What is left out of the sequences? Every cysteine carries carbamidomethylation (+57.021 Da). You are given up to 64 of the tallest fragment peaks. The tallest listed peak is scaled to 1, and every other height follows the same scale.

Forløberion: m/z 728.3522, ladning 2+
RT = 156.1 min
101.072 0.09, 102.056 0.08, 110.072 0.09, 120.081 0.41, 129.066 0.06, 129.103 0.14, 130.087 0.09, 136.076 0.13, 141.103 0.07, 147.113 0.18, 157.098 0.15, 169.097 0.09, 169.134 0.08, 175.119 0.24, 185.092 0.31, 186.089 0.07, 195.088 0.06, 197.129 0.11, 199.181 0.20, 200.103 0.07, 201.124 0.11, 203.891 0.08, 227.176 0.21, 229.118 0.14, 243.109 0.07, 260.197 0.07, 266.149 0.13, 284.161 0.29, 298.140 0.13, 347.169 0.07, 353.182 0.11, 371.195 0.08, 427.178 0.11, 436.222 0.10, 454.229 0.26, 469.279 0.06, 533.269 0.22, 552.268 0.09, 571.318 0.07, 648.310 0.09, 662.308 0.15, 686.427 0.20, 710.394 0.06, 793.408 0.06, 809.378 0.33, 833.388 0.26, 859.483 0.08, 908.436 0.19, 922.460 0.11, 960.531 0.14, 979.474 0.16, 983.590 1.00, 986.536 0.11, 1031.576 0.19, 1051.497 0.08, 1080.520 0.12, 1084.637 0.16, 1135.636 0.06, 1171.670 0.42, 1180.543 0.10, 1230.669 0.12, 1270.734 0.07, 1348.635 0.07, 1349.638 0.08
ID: IDFTADQIEEFK - very high
Modifications: none | Molecular formula: C66H98N14O23 | Theoretical neutral mass: 1454.6929 Da | Precursor mass error: -2.1 ppm | Matched intensity: 19% | Cleavages seen: 7 of 11 | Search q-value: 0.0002 | From protein: Myosin light chain 4 (MYL4, P12829) | Position in protein: 46-57 | Protein's organism: Homo sapiens
Fragment assignments:
101.072 0.09 = immonium Q, 102.056 0.08 = immonium E, 110.072 0.09 = ?, 120.081 0.41 = immonium F, 129.066 0.06 = ?, 129.103 0.14 = y1-H2O, 130.087 0.09 = y1-NH3, 136.076 0.13 = ?, 141.103 0.07 = ?, 147.113 0.18 = y1, 157.098 0.15 = ?, 169.097 0.09 = ?, 169.134 0.08 = ?, 175.119 0.24 = ?, 185.092 0.31 = ?, 186.089 0.07 = ?, 195.088 0.06 = ?, 197.129 0.11 = ?, 199.181 0.20 = ?, 200.103 0.07 = ?, 201.124 0.11 = a2, 203.891 0.08 = ?, 227.176 0.21 = ?, 229.118 0.14 = b2, 243.109 0.07 = ?, 260.197 0.07 = ?, 266.149 0.13 = ?, 284.161 0.29 = ?, 298.140 0.13 = ?, 347.169 0.07 = ?, 353.182 0.11 = ?, 371.195 0.08 = ?, 427.178 0.11 = ?, 436.222 0.10 = ?, 454.229 0.26 = ?, 469.279 0.06 = ?, 533.269 0.22 = ?, 552.268 0.09 = y4, 571.318 0.07 = ?, 648.310 0.09 = ?, 662.308 0.15 = ?, 686.427 0.20 = ?, 710.394 0.06 = ?, 793.408 0.06 = y6, 809.378 0.33 = ?, 833.388 0.26 = ?, 859.483 0.08 = ?, 908.436 0.19 = y7, 922.460 0.11 = ?, 960.531 0.14 = ?, 979.474 0.16 = y8, 983.590 1.00 = ?, 986.536 0.11 = ?, 1031.576 0.19 = ?, 1051.497 0.08 = ?, 1080.520 0.12 = y9, 1084.637 0.16 = ?, 1135.636 0.06 = ?, 1171.670 0.42 = ?, 1180.543 0.10 = ?, 1230.669 0.12 = ?, 1270.734 0.07 = ?, 1348.635 0.07 = ?, 1349.638 0.08 = ?
Probable co-eluting peptide: GHPDLQGQPAEEIFESVGDR (3+), giving 175.119 is y1, 195.088 is b2, 347.169 is y3, 533.269 is y5, 648.310 is b6, 662.308 is y6, 809.378 is y7, 833.388 is b8, 922.460 is y8, 1180.543 is y10, 1348.635 is y12

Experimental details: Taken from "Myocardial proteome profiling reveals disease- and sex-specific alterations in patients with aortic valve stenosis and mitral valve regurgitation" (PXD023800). The biological source of the sample is Homo sapiens. Recorded for this sample: run type: pooled QC; method: Q Exactive HF-X, label-free data-dependent acquisition, unfractionated. Proteolytic enzyme: trypsin. Ions fragmented via HCD.